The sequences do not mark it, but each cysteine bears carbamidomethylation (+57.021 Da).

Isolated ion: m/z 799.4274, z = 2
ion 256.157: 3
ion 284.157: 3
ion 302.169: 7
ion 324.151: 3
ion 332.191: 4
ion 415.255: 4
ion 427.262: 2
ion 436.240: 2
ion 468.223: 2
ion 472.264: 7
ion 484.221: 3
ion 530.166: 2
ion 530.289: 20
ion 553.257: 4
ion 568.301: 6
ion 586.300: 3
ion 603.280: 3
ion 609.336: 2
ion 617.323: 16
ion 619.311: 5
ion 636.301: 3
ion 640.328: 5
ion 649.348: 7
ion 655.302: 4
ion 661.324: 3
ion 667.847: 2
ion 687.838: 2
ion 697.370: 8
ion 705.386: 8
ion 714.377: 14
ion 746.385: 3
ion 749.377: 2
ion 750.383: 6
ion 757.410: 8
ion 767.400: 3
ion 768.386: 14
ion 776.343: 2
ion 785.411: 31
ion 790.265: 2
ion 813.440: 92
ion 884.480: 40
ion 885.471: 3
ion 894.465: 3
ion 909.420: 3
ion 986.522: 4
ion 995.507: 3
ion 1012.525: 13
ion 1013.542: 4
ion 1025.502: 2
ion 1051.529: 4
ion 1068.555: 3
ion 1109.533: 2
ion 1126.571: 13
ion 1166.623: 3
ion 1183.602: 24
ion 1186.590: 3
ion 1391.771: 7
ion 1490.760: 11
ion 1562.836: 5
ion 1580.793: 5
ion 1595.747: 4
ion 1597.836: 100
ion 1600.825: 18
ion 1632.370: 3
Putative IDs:
1) STLLGNQAPVSPTANK: near certain, 99%
Modifications: none | Formula: C68H116N20O24 | Share of listed intensity explained: 72% | Backbone bonds with an ion: 10 of 15 | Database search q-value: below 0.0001 | Protein: Glutamate decarboxylase (PDIGIT_LOCUS9837, A0A9W4UKU9) | Location: 492-507 | Stretches of unproven order: S1-T2, P9-V10, P12-T13, A14-K16
Peaks accounted for:
ion 256.157: 3 (unknown)
ion 284.157: 3 (b3-H2O)
ion 302.169: 7 (b3)
ion 324.151: 3 (unknown)
ion 332.191: 4 (y3)
ion 415.255: 4 (b4)
ion 427.262: 2 (unknown)
ion 436.240: 2 (unknown)
ion 468.223: 2 (unknown)
ion 472.264: 7 (unknown)
ion 484.221: 3 (unknown)
ion 530.166: 2 (unknown)
ion 530.289: 20 (y5)
ion 553.257: 4 (unknown)
ion 568.301: 6 (b6-H2O)
ion 586.300: 3 (unknown)
ion 603.280: 3 (unknown)
ion 609.336: 2 (unknown)
ion 617.323: 16 (y6)
ion 619.311: 5 (unknown)
ion 636.301: 3 (unknown)
ion 640.328: 5 (y13-NH3++)
ion 649.348: 7 (unknown)
ion 655.302: 4 (unknown)
ion 661.324: 3 (unknown)
ion 667.847: 2 (unknown)
ion 687.838: 2 (unknown)
ion 697.370: 8 (unknown)
ion 705.386: 8 (y14++)
ion 714.377: 14 (b7)
ion 746.385: 3 (unknown)
ion 749.377: 2 (unknown)
ion 750.383: 6 (unknown)
ion 757.410: 8 (unknown)
ion 767.400: 3 (b8-H2O)
ion 768.386: 14 (b8-NH3)
ion 776.343: 2 (unknown)
ion 785.411: 31 (b8)
ion 790.265: 2 (unknown)
ion 813.440: 92 (y8)
ion 884.480: 40 (y9)
ion 885.471: 3 (unknown)
ion 894.465: 3 (unknown)
ion 909.420: 3 (unknown)
ion 986.522: 4 (unknown)
ion 995.507: 3 (y10-NH3)
ion 1012.525: 13 (y10)
ion 1013.542: 4 (unknown)
ion 1025.502: 2 (unknown)
ion 1051.529: 4 (b11-NH3)
ion 1068.555: 3 (b11)
ion 1109.533: 2 (unknown)
ion 1126.571: 13 (y11)
ion 1166.623: 3 (unknown)
ion 1183.602: 24 (y12)
ion 1186.590: 3 (unknown)
ion 1391.771: 7 (y14-H2O)
ion 1490.760: 11 (unknown)
ion 1562.836: 5 (unknown)
ion 1580.793: 5 (unknown)
ion 1595.747: 4 (unknown)
ion 1597.836: 100 (p)
ion 1600.825: 18 (unknown)
ion 1632.370: 3 (unknown)

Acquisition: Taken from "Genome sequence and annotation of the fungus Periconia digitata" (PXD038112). The sample was prepared from Periconia digitata. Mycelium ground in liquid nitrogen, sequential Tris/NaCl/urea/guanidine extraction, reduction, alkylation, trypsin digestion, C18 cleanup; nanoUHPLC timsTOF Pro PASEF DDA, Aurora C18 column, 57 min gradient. The sample: strain: Y3 (CNCM I-4278); material: mycelium. The protease used was trypsin. MS used: timsTOF Pro.